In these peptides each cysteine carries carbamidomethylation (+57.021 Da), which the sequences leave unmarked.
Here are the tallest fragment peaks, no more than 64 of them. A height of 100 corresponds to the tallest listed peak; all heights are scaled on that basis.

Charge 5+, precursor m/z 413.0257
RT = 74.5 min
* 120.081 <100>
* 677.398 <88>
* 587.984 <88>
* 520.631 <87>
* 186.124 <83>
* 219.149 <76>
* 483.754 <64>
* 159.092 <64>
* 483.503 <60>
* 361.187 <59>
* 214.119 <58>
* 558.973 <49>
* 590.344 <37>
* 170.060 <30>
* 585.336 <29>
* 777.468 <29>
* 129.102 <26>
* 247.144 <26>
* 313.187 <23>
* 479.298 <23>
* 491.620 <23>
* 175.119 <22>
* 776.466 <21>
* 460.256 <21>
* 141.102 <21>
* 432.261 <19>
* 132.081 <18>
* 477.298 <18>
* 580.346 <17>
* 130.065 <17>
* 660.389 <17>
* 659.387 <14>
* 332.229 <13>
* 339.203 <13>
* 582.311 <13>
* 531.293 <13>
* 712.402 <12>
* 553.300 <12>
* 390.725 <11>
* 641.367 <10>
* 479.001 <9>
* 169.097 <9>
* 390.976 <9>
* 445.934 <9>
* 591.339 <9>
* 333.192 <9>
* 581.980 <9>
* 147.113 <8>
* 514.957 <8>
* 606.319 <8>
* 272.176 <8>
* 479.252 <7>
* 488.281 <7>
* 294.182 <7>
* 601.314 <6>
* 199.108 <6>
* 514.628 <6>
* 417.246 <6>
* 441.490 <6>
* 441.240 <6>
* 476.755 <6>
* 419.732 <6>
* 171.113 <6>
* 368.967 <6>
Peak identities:
175.119 → y1 +R
417.246 → y3 +LE
488.281 → y4 +A
585.336 → y5 +P
477.298 → y8(2+) +LVR
590.344 → y10(2+) +PE
445.934 → y11(3+) +R
491.620 → y12(3+) +H
520.631 → y13(3+) +S
558.973 → y14(3+) +N[+0.9840]
587.984 → y15(3+) +S
659.387 → y11-H2O(2+)
272.176 → a2
159.092 → Imm-W
Assignment: LWSN[+0.9840]SHRPELVRPALER (85%); alternatively LWSNSHR[+0.9840]PELVRPALER (5%)
Positional isomers that this scan does not fully resolve.
Modifications: deamidation on N4
Molecular formula: C91H145N29O26
Monoisotopic mass: 2060.0916 Da
Bond coverage: 11 of 16
Source protein: Aldo-keto reductase family 1 member C2 (AKR1C2, P52895)
Residues: 85-101
Taxon: Homo sapiens

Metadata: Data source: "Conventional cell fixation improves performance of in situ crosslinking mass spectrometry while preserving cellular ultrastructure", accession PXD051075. Organisms in this study: Escherichia coli and Homo sapiens. The study tests whether pre-fixing cells with 4% formaldehyde, optionally followed by Triton X-100 permeabilization, preserves cell structure and improves in situ protein labeling and crosslinking for crosslinking mass spectrometry. These runs are monovalent NHS-ester labeling experiments in A549 lung carcinoma cells, comparing live cells with formaldehyde-fixed and fixed plus permeabilized cells, to measure the percent of the proteome labeled. Recorded for this sample: strain: A549; material: cells; treatment: no fixation; dose: 1 mM labeling reagent; time: 30 min labeling; medium: Ham's F-12K with 10% FBS. The protein sample was treated with trypsin for digestion. The fragmentation method was HCD, and the measurements were made on Orbitrap Eclipse.